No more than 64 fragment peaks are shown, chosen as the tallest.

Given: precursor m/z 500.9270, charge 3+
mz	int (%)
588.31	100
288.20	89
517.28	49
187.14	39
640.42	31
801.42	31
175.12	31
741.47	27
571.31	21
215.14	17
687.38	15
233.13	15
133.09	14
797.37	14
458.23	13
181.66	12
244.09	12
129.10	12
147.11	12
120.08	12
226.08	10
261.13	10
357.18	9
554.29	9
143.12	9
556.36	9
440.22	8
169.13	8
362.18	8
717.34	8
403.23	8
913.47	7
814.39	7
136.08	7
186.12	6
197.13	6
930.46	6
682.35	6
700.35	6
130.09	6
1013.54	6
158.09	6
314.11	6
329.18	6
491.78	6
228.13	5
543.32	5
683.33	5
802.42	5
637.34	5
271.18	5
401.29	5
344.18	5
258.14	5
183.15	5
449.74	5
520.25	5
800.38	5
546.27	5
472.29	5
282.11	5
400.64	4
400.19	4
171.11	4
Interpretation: TLENLENVANDIR (confidence 0.99)
Elemental formula: C62H105N19O24
Monoisotopic mass: 1499.7580 Da
Precursor error: +0.8 ppm
Intensity explained: 67%
Cleavages seen: 11 of 12
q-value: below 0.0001
Precursor neutral mass: 1499.759 Da
Identified fragments:
ion	m/z
internal VA-CO	143.12
y1-NH3	158.09
internal VA	171.11
y1	175.12
a2	187.14
b2-H2O	197.13
b2	215.14
internal EN-H2O	226.08
internal NL	228.13
internal EN	244.09
y2-NH3	271.18
y2	288.20
b3	344.18
internal LEN	357.18
y3	403.23
b4-H2O	440.22
b4	458.23
y4	517.28
a5	543.32
b5-NH3	554.29
b5	571.31
y5	588.31
b6-H2O	682.35
b6-NH3	683.33
y6	687.38
b6	700.35
b7-NH3	797.37
y7	801.42
b7	814.39
b8	913.47
y8	930.46

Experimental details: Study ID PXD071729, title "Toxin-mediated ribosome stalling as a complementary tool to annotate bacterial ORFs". The sample is from Mycobacterium tuberculosis H37Rv. Digested with trypsin. Instrument = Orbitrap Eclipse.